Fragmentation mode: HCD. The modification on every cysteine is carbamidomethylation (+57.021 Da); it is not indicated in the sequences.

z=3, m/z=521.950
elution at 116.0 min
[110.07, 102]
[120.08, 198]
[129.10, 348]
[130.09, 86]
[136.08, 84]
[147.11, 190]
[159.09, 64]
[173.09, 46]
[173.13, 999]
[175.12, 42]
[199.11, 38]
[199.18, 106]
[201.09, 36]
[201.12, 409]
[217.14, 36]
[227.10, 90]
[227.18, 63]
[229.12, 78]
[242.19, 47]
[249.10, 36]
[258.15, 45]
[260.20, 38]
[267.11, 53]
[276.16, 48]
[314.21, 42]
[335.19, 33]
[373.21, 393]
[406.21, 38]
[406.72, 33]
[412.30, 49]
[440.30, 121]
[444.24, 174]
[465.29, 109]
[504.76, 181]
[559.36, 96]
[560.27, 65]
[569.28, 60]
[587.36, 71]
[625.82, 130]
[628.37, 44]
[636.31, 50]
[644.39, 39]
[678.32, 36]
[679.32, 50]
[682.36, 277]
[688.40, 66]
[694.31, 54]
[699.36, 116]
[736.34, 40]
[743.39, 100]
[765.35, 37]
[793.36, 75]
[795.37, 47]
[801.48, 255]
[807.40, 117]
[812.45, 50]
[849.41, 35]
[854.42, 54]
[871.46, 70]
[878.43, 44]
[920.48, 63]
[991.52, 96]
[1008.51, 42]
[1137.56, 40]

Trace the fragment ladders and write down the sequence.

The precursor is at m/z 521.950, its charge is 3+, and its neutral mass is 1562.828 Da.

y ladder, starting at 19.018 for water plus a proton, read from the C-terminus:
y1 147.11: +128.09 = K
y2 276.16: +129.05 = E
y3 373.21: +97.05 = P
y4 444.24: +71.03 = A
y6 628.37: +184.13 = a mass that would fit A + L/I
y7 743.39: +115.02 = D
y8 871.46: +128.07 = Q
y9 1008.51: +137.05 = H
y10 1137.56: +129.05 = E
Spacing between the final y ion and MH+: 426.28 = an unresolved gap

b series from the N-terminal end, starting value H+ (1.007):
b2 201.12: +200.11 = a mass that would fit L/I + S, or T + V
b3 314.21: +113.09 = L/I

From b 314.21, y 1137.56 and the neutral mass: 113.07 = L/I

So far the sequence reads <gap 200.11>LLEHQD<gap 184.13>APEK, with masses in place of the unread parts. I and L are not distinguished.

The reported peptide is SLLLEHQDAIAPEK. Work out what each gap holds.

Gap 200.11 -> SL (200.116)
Gap 184.13 -> AI (184.121)
Its calculated mass is 1562.830 Da, and the precursor gives 1562.828.

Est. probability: 0.99
Labelled peaks: immonium H = 110.07; y1-H2O+ = 129.10; y1-NH3+ = 130.09; y1+ = 147.11; a2+ = 173.13; internal PE-CO = 199.11; internal LL-CO = 199.18; b2+ = 201.12; internal PE = 227.10; internal LL = 227.18; internal EH-H2O = 249.10; y2-H2O+ = 258.15; internal EH = 267.11; y2+ = 276.16; b3+ = 314.21; y3+ = 373.21; y4+ = 444.24; y9++ = 504.76; y10-H2O++ = 560.27; y10++ = 569.28; y11++ = 625.82; y6+ = 628.37; y12++ = 682.36; y7+ = 743.39; y8-NH3+ = 854.42; y8+ = 871.46; y9+ = 1008.51; y10+ = 1137.56